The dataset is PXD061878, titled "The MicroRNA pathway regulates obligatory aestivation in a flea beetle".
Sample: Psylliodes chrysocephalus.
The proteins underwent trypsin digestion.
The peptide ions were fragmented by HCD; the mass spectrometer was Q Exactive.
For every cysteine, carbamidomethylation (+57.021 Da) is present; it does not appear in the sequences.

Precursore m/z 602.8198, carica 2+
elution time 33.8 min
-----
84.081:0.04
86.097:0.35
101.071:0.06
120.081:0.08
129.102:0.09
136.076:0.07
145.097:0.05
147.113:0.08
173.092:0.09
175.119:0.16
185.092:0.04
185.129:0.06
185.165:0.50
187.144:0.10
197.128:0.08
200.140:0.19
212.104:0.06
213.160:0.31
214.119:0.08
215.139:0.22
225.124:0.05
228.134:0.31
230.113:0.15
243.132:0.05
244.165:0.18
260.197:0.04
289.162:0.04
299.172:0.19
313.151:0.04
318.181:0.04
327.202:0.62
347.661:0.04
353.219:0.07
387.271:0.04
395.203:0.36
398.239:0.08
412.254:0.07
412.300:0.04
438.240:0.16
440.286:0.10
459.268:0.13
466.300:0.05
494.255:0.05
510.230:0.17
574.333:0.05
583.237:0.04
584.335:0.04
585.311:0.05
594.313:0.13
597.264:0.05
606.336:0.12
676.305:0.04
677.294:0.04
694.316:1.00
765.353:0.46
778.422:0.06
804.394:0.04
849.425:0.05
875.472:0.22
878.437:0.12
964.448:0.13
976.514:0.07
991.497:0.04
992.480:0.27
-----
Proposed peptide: LVNLAPSN[+0.9840]GYR, probability 99%
Chemical formula: C53H85N15O17
Calculated monoisotopic mass: 1203.6248 Da
Precursor mass error: +0.2 ppm
Backbone bonds with an ion: 8 of 10
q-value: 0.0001
Protein's organism: Psylliodes chrysocephalus
Observed mass: 1203.625 Da
Annotated peaks:
86.097  imm L/I
136.076  imm Y
175.119  y(1)
185.092  internal-PS
185.129  internal-LA
185.165  a(2)
200.140  internal-NL-CO
213.160  b(2)
214.119  internal-VN
228.134  internal-NL
299.172  internal-NLA
327.202  b(3)
347.661  y(6)^2+
395.203  y(3)
398.239  internal-VNLA
440.286  b(4)
510.230  y(4)
597.264  y(5)
676.305  y(6)-H2O
677.294  y(6)-NH3
694.316  y(6)
765.353  y(7)
878.437  y(8)
992.480  y(9)